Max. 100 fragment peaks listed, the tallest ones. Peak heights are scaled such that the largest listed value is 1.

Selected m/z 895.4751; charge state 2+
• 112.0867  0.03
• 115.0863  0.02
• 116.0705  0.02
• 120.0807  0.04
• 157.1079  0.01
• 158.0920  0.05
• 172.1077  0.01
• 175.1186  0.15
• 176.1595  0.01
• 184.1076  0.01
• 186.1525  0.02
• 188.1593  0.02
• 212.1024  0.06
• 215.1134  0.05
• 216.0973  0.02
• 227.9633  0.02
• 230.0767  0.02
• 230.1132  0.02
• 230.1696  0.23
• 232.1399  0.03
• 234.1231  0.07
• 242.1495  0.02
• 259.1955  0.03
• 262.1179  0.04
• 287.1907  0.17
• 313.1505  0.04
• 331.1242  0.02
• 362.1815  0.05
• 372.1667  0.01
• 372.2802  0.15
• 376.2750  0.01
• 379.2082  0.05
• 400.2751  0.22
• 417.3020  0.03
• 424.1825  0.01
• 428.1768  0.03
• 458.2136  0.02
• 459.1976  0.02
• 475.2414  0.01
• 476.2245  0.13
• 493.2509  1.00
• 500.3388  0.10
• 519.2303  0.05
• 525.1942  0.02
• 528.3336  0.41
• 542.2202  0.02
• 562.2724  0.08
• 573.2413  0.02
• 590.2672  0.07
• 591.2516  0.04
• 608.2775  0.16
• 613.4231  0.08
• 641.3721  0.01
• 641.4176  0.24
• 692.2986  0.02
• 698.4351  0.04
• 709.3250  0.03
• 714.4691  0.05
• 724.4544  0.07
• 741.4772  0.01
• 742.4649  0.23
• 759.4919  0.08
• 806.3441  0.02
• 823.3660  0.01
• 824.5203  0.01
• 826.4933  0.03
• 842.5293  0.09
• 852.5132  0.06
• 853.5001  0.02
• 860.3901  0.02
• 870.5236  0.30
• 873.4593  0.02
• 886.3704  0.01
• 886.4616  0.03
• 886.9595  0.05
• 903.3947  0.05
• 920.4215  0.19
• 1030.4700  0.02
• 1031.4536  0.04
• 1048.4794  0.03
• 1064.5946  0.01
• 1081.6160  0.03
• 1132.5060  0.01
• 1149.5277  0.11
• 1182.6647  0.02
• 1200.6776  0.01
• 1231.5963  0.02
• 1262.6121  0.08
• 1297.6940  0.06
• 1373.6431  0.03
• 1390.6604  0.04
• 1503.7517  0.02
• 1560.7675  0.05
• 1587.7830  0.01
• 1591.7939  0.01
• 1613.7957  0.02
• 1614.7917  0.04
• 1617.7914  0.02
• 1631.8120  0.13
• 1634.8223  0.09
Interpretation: [TMT6plex]-GLQLTQPNTN[Deamidated]NFGR (99%)
Mods: a TMT 6/10/11-plex tag on the N-terminus and deamidation on N10 | Formula: C74[13C]4H125N22[15N]O25 | Calculated monoisotopic mass: 1788.9322 Da | Mass error: +2.0 ppm | Share of listed intensity explained: 83% | From protein: Small ribosomal subunit protein eS17 (RpS17, P17704) | Protein positions: 116-129 | Observed mass: 1788.936 Da
Annotated peaks: 112.0867 = Imm-R-NH3, 120.0807 = Imm-F, 157.1079 = y1-H2O, 158.0920 = y1-NH3, 175.1186 = y1, 184.1076 = internal PN-CO, 212.1024 = internal PN, 215.1134 = y2-NH3, 216.0973 = internal NT, 230.0767 = internal N[Deamidated]N, 230.1132 = internal TQ, 230.1696 = whole tag, 232.1399 = y2, 234.1231 = internal NF-CO, 242.1495 = internal LQ, 259.1955 = a1, 262.1179 = internal NF, 287.1907 = b1, 313.1505 = internal PNT, 331.1242 = internal NTN[Deamidated], 362.1815 = y3-NH3, 372.2802 = a2, 379.2082 = y3, 400.2751 = b2, 428.1768 = internal PNTN[Deamidated], 475.2414 = y4-H2O, 476.2245 = y4-NH3, 493.2509 = y4, 500.3388 = a3, 528.3336 = b3, 542.2202 = internal PNTN[Deamidated]N, 591.2516 = y5-NH3, 608.2775 = y5, 613.4231 = a4, 641.4176 = b4, 692.2986 = y6-NH3, 709.3250 = y6, 714.4691 = a5, 724.4544 = b5-H2O, 742.4649 = b5, 806.3441 = y7-NH3, 823.3660 = y7, 842.5293 = a6, 852.5132 = b6-H2O, 853.5001 = b6-NH3, 870.5236 = b6, 886.4616 = precursor-H2O²⁺, 886.9595 = precursor-NH3²⁺, 903.3947 = y8-NH3, 920.4215 = y8, 1030.4700 = y9-H2O, 1031.4536 = y9-NH3, 1048.4794 = y9, 1064.5946 = b8-NH3, 1081.6160 = b8, 1132.5060 = y10-NH3, 1149.5277 = y10, 1182.6647 = b9, 1262.6121 = y11, 1297.6940 = b10, 1373.6431 = y12-NH3, 1390.6604 = y12, 1503.7517 = y13

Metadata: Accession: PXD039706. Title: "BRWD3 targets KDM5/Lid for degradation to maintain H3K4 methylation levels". Sample organism: Drosophila melanogaster. The sample: material: embryos; time: 18-24 h after egg laying; extract: anti-HA immunoprecipitation; mixed conditions: BRWD3-HA IP and Oregon-R control IP, 3 replicates each. Enzyme: trypsin. Peptides were fragmented with HCD and the spectra were recorded on Orbitrap Fusion.